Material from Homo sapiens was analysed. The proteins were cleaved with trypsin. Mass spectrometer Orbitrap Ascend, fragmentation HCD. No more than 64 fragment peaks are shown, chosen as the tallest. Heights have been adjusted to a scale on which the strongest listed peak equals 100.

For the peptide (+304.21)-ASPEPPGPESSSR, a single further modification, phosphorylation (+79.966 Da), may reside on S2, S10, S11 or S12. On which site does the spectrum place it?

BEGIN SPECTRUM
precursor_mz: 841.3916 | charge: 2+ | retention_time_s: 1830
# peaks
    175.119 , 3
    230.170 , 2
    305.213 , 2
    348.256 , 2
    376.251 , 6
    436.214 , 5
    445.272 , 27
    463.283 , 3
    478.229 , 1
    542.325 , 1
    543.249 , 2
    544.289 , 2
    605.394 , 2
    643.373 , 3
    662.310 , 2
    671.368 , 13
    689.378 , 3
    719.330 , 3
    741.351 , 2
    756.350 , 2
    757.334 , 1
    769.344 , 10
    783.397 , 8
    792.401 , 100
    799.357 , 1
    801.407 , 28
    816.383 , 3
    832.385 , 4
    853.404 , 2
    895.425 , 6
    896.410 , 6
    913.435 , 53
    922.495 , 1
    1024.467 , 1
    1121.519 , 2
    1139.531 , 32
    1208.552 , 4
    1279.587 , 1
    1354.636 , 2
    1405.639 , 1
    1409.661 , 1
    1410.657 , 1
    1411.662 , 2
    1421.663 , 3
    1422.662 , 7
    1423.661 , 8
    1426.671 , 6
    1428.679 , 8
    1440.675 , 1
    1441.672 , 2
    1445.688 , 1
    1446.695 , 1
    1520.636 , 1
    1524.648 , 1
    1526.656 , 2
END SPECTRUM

Compatible with b(4) at 769.344, y(9) at 913.435 and y(11) at 1139.531: S2. Not compatible: S10. Placement on S2 fits b(4) at 769.344, y(9) at 913.435 and y(11) at 1139.531; placement on S11 does not. Looking at b(4) at 769.344, y(9) at 913.435 and y(11) at 1139.531, the match is with S2, not with S12. The modification is assigned to S2: (+304.21)-AS(+79.97)PEPPGPESSSR.

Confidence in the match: 0.99
Peak identities:
175.119: y(1)
305.213: whole tag
348.256: a(1)
376.251: b(1)
436.214: y(4)
445.272: b(2)-98
478.229: int(PEPPG)
542.325: b(3)-98
543.249: b(2)
662.310: y(6)
671.368: b(4)-98
719.330: y(7)
741.351: a(4)
769.344: b(4)
792.401: parent-98^2+
799.357: y(8)-17
816.383: y(8)
832.385: parent-18^2+
895.425: y(9)-18
896.410: y(9)-17
913.435: y(9)
922.495: b(7)-98
1024.467: y(10)-18
1121.519: y(11)-18
1139.531: y(11)
1208.552: y(12)-98